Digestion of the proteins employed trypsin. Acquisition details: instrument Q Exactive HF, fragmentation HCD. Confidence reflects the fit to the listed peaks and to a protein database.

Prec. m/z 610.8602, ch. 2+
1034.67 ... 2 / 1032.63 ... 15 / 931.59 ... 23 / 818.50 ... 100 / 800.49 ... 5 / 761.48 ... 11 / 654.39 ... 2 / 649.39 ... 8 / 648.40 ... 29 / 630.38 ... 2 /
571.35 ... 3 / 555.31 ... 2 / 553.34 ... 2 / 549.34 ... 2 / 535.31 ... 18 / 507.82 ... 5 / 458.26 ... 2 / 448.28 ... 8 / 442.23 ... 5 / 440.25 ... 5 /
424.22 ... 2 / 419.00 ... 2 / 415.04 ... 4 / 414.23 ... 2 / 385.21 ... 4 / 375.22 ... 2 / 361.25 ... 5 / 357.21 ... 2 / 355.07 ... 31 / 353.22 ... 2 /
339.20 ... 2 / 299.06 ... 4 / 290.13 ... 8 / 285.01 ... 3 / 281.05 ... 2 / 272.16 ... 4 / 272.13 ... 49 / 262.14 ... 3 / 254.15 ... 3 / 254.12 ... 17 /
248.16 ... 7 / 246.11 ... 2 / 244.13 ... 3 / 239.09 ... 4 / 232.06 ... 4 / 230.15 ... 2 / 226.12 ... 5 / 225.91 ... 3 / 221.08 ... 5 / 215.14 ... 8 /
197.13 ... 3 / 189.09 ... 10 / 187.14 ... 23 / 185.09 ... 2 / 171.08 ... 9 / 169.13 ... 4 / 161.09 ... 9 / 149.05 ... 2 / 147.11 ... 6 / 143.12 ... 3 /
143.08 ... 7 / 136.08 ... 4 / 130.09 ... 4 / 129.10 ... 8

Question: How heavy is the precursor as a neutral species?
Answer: Using (m/z − 1.00728) × 2, the mass is 1219.706 Da.

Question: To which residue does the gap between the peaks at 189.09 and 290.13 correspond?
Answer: It works out to 101.04, which fits threonine (T) (residue mass 101.05).

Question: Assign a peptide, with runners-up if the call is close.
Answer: STTIGIISSLTK
Match confidence: very strong

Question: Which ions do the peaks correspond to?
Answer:
mz,ion
147.11,y1
248.16,y2
361.25,y3
448.28,y4
535.31,y5
648.40,y6
761.48,y7
818.50,y8
931.59,y9
1032.63,y10
189.09,b2
290.13,b3
129.10,y1-H2O
130.09,y1-NH3
230.15,y2-H2O
630.38,y6-H2O
800.49,y8-H2O
507.82,y10-H2O(2+)
171.08,b2-H2O
272.13,b3-H2O
385.21,b4-H2O
442.23,b5-H2O
555.31,b6-H2O
161.09,a2
262.14,a3
187.14,internal TI-CO
197.13,internal TI-H2O
215.14,internal TI
272.16,internal TIG